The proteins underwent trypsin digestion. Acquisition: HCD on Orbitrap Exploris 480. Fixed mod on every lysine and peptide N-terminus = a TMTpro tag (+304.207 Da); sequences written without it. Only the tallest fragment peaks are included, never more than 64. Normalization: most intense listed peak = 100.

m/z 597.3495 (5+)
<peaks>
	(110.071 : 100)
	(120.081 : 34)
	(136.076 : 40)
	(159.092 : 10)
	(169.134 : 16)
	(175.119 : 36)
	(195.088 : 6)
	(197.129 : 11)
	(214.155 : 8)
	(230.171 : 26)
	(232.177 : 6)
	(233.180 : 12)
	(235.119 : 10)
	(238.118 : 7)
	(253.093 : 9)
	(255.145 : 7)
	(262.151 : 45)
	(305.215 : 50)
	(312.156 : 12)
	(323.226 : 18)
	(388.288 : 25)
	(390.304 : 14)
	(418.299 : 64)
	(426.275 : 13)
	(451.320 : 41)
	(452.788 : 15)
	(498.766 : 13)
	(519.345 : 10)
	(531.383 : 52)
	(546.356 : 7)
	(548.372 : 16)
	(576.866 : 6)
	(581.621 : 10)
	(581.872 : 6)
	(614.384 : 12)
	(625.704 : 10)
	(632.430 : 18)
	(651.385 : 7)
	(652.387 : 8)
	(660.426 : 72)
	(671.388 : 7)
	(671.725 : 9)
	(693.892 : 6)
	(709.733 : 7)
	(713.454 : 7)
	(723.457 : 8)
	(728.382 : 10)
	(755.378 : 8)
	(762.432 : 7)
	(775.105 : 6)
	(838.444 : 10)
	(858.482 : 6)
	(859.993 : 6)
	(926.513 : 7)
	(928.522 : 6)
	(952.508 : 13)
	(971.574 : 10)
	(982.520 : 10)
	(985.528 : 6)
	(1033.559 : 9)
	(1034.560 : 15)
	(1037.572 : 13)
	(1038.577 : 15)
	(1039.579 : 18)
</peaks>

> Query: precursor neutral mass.
Neutral mass: 2981.711 Da; formula: (m/z − 1.00728) × 5.

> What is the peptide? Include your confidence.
{"LLEPVDHGKIEYEPFRK": "99%"}

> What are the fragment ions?
110.071 (imm. H), 120.081 (imm. F), 136.076 (imm. Y), 169.134 (int. PV-CO), 195.088 (int. HG), 197.129 (int. PV), 253.093 (int. DH), 305.215 (whole tag), 312.156 (int. PVD), 390.304 (a1), 418.299 (b1), 426.275 (y4^2), 451.320 (y1), 531.383 (b2), 625.704 (y10^3), 632.430 (a3), 660.426 (b3), 671.388 (y11^3), 671.725 (y11^3+i), 709.733 (y12^3), 775.105 (y14^3), 971.574 (b6)

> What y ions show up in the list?
y1, y4, y10, y11, y12 and y14.